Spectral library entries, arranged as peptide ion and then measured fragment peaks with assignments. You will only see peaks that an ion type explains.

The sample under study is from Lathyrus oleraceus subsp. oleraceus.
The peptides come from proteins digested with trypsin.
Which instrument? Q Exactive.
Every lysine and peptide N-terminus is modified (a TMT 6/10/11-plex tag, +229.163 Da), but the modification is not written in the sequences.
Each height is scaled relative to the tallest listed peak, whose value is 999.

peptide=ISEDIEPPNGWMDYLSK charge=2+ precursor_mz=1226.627
    136.076 29 = immonium Y
    159.092 33 = immonium W
    212.103 28 = int PN
    230.170 708 = tag ion
    244.108 22 = int GW
    309.155 29 = int PPN
    315.259 132 = a1
    332.108 54 = int SED
    343.254 213 = b1
    366.178 46 = int PPNG
    376.275 141 = y1
    430.286 83 = b2
    463.308 222 = y2
    531.334 84 = a3
    559.331 45 = b3
    576.393 85 = y3
    656.349 36 = b4-H2O
    674.355 999 = b4
    739.455 233 = y4
    787.442 157 = b5
    854.483 96 = y5
    888.489 86 = a6
    916.480 285 = b6
    985.522 79 = y6
Match probability: 0.99

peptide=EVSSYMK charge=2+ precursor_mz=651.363
    136.076 84 = immonium Y
    230.170 999 = tag ion
    331.218 240 = a1
    359.212 415 = b1
    376.275 253 = y1
    430.283 91 = a2
    458.281 196 = b2
    507.317 147 = y2
    545.310 102 = b3
    604.348 47 = a4
    614.334 65 = b4-H2O
    632.344 177 = b4
    670.378 92 = y3
    757.410 109 = y4
    767.415 92 = a5
    777.396 64 = b5-H2O
    795.407 162 = b5
    844.445 111 = y5
    926.449 57 = b6
    943.510 81 = y6
    1301.719 341 = precursor
Match probability: 0.99

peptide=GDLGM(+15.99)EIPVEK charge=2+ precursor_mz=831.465
    230.170 999 = tag ion
    259.196 35 = a1
    287.192 76 = b1
    374.223 61 = a2
    376.275 343 = y1
    402.218 481 = b2
    487.308 88 = a3
    505.318 159 = y2
    515.302 82 = b3
    572.324 87 = b4
    655.360 166 = b5-CH4SO
    701.439 654 = y4
    784.403 588 = b6-CH4SO
    814.523 58 = y5
    848.402 59 = b6
    897.487 253 = b7-CH4SO
Match probability: 0.99